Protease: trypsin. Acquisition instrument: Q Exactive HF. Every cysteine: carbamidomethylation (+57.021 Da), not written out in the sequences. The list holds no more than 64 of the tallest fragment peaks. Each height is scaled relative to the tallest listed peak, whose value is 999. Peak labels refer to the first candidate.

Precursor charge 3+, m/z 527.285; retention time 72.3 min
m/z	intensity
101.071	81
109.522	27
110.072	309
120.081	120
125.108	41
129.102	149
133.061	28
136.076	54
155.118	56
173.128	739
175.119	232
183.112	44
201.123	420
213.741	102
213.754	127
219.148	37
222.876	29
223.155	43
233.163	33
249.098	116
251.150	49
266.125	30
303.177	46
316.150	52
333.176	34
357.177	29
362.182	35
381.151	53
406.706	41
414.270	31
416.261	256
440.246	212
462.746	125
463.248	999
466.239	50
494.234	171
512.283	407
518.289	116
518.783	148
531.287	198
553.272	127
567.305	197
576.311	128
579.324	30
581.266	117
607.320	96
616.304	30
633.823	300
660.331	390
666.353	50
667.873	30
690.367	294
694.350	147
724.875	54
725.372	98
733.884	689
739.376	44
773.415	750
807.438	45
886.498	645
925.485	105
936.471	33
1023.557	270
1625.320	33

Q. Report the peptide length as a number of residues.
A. Length: 13 residues.

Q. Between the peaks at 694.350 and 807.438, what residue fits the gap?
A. Taking the difference yields 113.088, in agreement with leucine or isoleucine (L/I), residue mass 113.084.

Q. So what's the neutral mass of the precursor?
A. A neutral mass of 1578.833 Da follows from (m/z − 1.00728) × 3.

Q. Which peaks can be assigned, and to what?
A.
175.119: y1 +R
303.177: y2 +Q
416.261: y3 +L
531.287: y4 +D
660.331: y5 +E
773.415: y6 +L
886.498: y7 +L
1023.557: y8 +H
512.283: y8++
576.311: y9++ +Q
633.823: y10++ +D
690.367: y11++ +L
733.884: y12++ +S
201.123: b2 +LS
694.350: b6
807.438: b7 +L
567.305: y9-H2O++
724.875: y12-H2O++
725.372: y12-NH3++
183.112: b2-H2O
173.128: a2
666.353: a6
223.155: int. HL-CO
251.150: int. HL
266.125: int. QH
316.150: int. SLD
357.177: int. LDQ
381.151: int. DQH
494.234: int. LDQH
101.071: imm. Q
110.072: imm. H

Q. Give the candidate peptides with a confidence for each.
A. LSLDQHLLEDLQR
Certainty: 99%

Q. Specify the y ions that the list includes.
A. y1, y2, y3, y4, y5, y6, y7, y8, y9, y10, y11 and y12.

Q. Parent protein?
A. ATP-dependent DNA/RNA helicase DHX36 (Dhx36, Q8VHK9), residues 171 to 183.

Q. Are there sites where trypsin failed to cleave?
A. No, none.

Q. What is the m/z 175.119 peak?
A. The signal at m/z 175.119 corresponds to y1, namely the last residue (R), charge 1+.